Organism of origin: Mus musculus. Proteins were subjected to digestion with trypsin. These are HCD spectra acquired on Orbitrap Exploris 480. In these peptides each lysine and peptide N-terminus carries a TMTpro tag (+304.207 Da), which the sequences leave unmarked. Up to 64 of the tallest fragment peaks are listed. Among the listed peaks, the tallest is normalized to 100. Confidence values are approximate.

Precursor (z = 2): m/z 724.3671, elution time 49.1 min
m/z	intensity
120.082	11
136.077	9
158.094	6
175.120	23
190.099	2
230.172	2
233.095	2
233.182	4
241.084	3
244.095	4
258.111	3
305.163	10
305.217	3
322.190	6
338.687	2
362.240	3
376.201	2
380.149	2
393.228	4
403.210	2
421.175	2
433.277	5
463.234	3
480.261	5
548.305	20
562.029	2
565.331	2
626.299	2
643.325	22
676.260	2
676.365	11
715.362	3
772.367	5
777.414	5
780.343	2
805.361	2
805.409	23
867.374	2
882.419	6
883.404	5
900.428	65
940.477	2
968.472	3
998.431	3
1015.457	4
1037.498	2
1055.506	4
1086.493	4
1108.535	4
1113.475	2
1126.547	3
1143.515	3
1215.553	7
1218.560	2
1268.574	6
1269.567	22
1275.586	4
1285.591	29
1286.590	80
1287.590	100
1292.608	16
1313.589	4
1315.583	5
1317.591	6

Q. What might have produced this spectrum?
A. GADQEYSAFR
Probability: 0.99
Other possibilities: nothing close

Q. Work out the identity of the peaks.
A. Imm-F 120.082, Imm-Y 136.077, y1-NH3 158.094, y1 175.120, internal DQ 244.095, internal QE 258.111, y2-NH3 305.163, tag ion 305.217, y2 322.190, b1 362.240, y3-NH3 376.201, internal EYS 380.149, y3 393.228, internal QEY 421.175, b2 433.277, y4-NH3 463.234, y4 480.261, b3 548.305, y5-NH3 626.299, y5 643.325, b4 676.365, prec-H2O++ 715.362, y6 772.367, a5 777.414, b5 805.409, y7-H2O 882.419, y7-NH3 883.404, y7 900.428, a6 940.477, b6 968.472, y8-NH3 998.431, y8 1015.457, b7-H2O 1037.498, b7 1055.506, y9 1086.493, b8-H2O 1108.535, b8 1126.547

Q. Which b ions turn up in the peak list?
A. b1, b2, b3, b4, b5, b6, b7 and b8.

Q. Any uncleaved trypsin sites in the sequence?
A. Zero missed sites.

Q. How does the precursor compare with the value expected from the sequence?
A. That is an error of +9.1 ppm, since the calculated m/z is 724.3605.